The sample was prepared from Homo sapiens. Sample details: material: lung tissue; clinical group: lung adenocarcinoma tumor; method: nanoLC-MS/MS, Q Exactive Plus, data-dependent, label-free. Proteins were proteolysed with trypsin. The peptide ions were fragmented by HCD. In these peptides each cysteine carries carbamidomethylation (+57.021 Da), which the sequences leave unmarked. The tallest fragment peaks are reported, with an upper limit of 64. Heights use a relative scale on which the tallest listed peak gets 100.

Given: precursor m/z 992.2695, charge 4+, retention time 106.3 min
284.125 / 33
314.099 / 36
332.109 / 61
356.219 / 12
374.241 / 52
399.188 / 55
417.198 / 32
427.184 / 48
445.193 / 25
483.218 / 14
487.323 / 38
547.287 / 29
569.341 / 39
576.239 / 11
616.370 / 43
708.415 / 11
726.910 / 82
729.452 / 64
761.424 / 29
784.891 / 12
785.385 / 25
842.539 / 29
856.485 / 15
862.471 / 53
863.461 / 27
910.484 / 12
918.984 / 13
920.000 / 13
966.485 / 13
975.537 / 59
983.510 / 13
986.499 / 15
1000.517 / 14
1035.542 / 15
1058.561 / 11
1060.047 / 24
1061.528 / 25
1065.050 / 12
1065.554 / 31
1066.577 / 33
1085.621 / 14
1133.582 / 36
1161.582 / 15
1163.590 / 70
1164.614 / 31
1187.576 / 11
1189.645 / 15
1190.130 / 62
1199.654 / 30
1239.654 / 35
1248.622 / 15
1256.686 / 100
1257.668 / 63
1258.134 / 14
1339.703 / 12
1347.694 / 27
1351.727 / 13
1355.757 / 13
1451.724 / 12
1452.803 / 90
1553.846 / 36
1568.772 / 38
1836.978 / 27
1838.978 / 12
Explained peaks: 374.241 y3, 487.323 y4, 616.370 y5, 729.452 y6, 842.539 y7, 1085.621 y9, 1199.654 y10, 1256.686 y11, 1355.757 y12, 1452.803 y13, 726.910 y13++, 1553.846 y14, 1836.978 y17, 918.984 y17++, 1000.517 y18++, 332.109 b3, 445.193 b4, 576.239 b5, 983.510 b18++, 1065.050 b19++, 356.219 y6-H2O++, 1239.654 y11-NH3, 910.484 y17-NH3++, 314.099 b3-H2O, 427.184 b4-H2O, 1248.622 b23-NH3++, 417.198 a4, 284.125 internal PAD, 483.218 internal PVGND, 1065.554 b19++ isotope
Best candidate: ESDIMTTNGVIHVVDKLLYPADTPVGNDQLLEILNK isolated at M+1
Certainty: 80%
Runners-up: ESDIMTTN[+0.9840]GVIHVVDKLLYPADTPVGNDQLLEILNK (prob. 10%)
From protein: Periostin (POSTN, Q15063); Position in protein: 611-646